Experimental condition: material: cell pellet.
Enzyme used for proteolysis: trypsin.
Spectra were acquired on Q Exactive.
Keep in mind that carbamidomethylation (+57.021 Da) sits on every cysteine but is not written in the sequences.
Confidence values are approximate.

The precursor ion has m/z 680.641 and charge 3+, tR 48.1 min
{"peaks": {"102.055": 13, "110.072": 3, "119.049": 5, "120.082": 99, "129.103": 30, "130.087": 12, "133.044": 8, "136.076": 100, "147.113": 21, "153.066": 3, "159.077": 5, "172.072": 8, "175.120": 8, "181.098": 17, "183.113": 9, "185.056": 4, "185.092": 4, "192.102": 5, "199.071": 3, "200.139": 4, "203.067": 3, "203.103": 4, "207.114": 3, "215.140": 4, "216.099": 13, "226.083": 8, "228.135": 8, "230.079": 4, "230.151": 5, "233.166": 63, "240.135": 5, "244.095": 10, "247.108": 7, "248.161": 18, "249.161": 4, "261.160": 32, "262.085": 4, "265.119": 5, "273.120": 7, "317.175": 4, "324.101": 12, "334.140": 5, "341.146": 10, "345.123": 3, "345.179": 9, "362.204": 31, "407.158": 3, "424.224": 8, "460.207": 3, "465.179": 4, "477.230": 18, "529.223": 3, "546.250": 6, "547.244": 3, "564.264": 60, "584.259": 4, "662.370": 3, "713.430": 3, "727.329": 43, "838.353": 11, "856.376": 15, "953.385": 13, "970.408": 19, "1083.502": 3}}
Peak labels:
m/z 147.113: y1
m/z 248.161: y2
m/z 362.204: y3
m/z 477.230: y4
m/z 564.264: y5
m/z 727.329: y6
m/z 856.376: y7
m/z 970.408: y8
m/z 1083.502: y9
m/z 261.160: b2
m/z 424.224: b3
m/z 584.259: b4
m/z 129.103: y1-H2O
m/z 130.087: y1-NH3
m/z 230.151: y2-H2O
m/z 345.179: y3-NH3
m/z 460.207: y4-NH3
m/z 546.250: y5-H2O
m/z 547.244: y5-NH3
m/z 838.353: y7-H2O
m/z 953.385: y8-NH3
m/z 233.166: a2
m/z 159.077: internal-TG
m/z 172.072: internal-GN
m/z 185.056: internal-SD-H2O
m/z 185.092: internal-TT-H2O
m/z 200.139: internal-NL-CO
m/z 203.067: internal-SD
m/z 203.103: internal-TT
m/z 216.099: internal-NT
m/z 226.083: internal-NE-H2O
m/z 228.135: internal-NL
m/z 230.079: internal-DN
m/z 244.095: internal-NE
m/z 262.085: internal-CT
m/z 273.120: internal-TGN
m/z 324.101: internal-YC
m/z 407.158: internal-NEY
m/z 102.055: E immonium
m/z 120.082: F immonium
m/z 133.044: C(cam) immonium
m/z 136.076: Y immonium
Sequences that fit:
1. FLYCTTGNLNEYSDNTK (0.99)
Calculated monoisotopic mass: 2038.8942 Da | Backbone bonds with an ion: 12 of 16 | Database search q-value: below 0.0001 | Protein: D-isomer specific 2-hydroxyacid dehydrogenase NAD-binding domain-containing protein (HMPREF9195_01354, A0AA87NUD9) | Location: 118-134 | Measured neutral mass: 2038.901 Da | Residues the ladder does not order: F1-L2, T5-N8